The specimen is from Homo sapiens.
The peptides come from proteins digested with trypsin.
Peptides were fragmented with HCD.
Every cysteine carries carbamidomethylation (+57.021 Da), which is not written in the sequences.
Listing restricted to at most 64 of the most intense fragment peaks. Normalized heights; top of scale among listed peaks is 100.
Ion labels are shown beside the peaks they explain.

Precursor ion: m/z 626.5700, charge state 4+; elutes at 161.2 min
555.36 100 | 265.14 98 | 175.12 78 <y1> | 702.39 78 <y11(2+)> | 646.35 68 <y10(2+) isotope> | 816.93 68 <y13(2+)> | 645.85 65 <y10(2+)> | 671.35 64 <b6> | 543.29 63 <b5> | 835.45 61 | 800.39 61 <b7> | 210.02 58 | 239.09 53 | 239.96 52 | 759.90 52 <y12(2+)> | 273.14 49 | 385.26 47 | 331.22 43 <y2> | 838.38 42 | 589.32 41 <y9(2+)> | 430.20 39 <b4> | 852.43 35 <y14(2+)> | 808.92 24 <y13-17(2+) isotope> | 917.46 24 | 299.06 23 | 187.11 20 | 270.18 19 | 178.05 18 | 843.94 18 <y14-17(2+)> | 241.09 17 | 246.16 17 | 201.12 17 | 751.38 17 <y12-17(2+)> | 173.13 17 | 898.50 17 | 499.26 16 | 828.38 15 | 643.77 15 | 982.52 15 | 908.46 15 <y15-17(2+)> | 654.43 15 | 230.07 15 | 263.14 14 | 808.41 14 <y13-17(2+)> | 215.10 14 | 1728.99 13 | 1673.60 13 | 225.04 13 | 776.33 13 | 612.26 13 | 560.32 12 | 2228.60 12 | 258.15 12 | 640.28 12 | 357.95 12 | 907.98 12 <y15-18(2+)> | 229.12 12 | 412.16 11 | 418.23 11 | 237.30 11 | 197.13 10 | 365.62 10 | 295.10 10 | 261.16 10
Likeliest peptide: GRDTLQEANDILNNLKDFDRR [almost certain, 99%]
Mods: none; Monoisotopic mass: 2502.2575 Da; Error: -2.6 ppm; Matched intensity: 44%; Bonds covered: 11 of 20; Organism: Homo sapiens; Observed mass: 2502.251 Da; Residues whose order the peaks leave open: G1-T4, N13-D19